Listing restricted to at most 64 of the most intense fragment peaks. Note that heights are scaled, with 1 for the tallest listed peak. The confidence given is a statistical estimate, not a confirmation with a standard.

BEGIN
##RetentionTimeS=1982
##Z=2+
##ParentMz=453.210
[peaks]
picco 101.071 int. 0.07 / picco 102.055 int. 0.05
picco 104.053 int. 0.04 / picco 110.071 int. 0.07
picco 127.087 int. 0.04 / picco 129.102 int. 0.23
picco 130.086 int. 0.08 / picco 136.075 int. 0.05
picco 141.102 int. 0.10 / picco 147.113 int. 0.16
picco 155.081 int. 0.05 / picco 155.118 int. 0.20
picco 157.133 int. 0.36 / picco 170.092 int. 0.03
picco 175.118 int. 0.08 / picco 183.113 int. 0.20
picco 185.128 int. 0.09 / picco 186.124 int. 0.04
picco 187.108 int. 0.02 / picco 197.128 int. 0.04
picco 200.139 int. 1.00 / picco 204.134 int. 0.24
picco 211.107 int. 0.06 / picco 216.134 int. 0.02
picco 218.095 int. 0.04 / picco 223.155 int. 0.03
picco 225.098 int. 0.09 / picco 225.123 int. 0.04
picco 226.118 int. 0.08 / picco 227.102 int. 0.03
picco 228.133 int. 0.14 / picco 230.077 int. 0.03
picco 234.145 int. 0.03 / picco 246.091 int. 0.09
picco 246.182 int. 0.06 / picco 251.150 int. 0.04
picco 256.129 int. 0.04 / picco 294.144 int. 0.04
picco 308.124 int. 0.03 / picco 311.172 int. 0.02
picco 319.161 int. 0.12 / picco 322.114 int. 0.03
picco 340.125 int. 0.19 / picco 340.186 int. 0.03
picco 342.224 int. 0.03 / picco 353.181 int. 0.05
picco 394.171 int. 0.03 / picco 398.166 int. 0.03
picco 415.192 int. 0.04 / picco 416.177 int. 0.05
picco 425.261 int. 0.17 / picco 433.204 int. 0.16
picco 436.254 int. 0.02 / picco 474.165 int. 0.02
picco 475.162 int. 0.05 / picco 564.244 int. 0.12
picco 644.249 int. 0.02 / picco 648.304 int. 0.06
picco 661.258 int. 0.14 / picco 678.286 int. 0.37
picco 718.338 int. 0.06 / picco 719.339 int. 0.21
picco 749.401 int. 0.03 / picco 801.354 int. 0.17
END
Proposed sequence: NINMNN(deam)GK (very high)
Calculated monoisotopic mass: 904.4073 Da; Intensity explained: 51%; Protein's organism: Homo sapiens; Precursor neutral mass: 904.405 Da; Order taken from the database: N1-I2
Ion assignments: imm(M) (104.053), y1-H2O (129.102), y1-NH3 (130.086), y1 (147.113), y2-H2O (186.124), y2-NH3 (187.108), a2 (200.139), y2 (204.134), b2-NH3 (211.107), int(NM-CO) (218.095), b2 (228.133), int(NN(deam)) (230.077), int(NM) (246.091), y3 (319.161), y4-H2O (415.192), y4-NH3 (416.177), y4 (433.204), int(NMNN(deam)) (475.162), y5 (564.244), y6-NH3 (661.258), y6 (678.286)

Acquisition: Source organism: Homo sapiens. Experimental condition: material: cell line; strain: TYKNUCP. Proteolytic enzyme: trypsin. The method of fragmentation was HCD.